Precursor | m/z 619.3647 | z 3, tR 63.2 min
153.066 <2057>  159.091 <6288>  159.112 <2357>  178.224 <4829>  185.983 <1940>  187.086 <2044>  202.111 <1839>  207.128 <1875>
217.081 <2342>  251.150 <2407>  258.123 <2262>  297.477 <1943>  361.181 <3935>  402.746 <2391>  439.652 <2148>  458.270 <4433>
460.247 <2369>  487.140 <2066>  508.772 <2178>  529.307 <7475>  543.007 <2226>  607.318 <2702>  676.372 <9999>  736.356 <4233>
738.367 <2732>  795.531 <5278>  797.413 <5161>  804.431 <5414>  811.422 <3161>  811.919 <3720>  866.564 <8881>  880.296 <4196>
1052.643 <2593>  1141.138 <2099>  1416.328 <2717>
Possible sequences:
* KVVIELLAWQFASPVR (prob. 90%)
Modified residues: none
Calculated monoisotopic mass: 1855.0720 Da
Precursor mass error: +0.2 ppm
Bonds covered: 6 of 15
Source protein: Fatty acid synthase (MSMEI_4637, I7GCU8)
Residues: 1663-1678
Species: Mycolicibacterium smegmatis
Neutral mass: 1855.072 Da
Order taken from the database: K1-L7, S13-R16
Ions assigned: imm. W (159.091); AW internal (258.123); y4 (458.270); y5 (529.307); y6 (676.372); b7 (795.531); y7 (804.431); b8 (866.564); b9 (1052.643)
Probable second peptide in the scan: HLNGVWGLGERPGVFIEFVADR, charge 4, m/z 617.83; its peaks: b2 (251.150); y3 (361.181); y4 (460.247); y5 (607.318); y6 (736.356)

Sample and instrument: Derived from Mycolicibacterium smegmatis. Sample conditions: material: cells; genotype: ApeB-FLAG; treatment: anhydrotetracycline induction; dose: 10 ng/mL anhydrotetracycline; time: stationary phase (24 h); medium: Middlebrook 7H9 with 0.2% glycerol and 0.05% Tween 80; extract: anti-FLAG immunoprecipitation eluate. Digestion: trypsin. The instrument was Orbitrap Fusion Lumos, and the fragmentation method was HCD.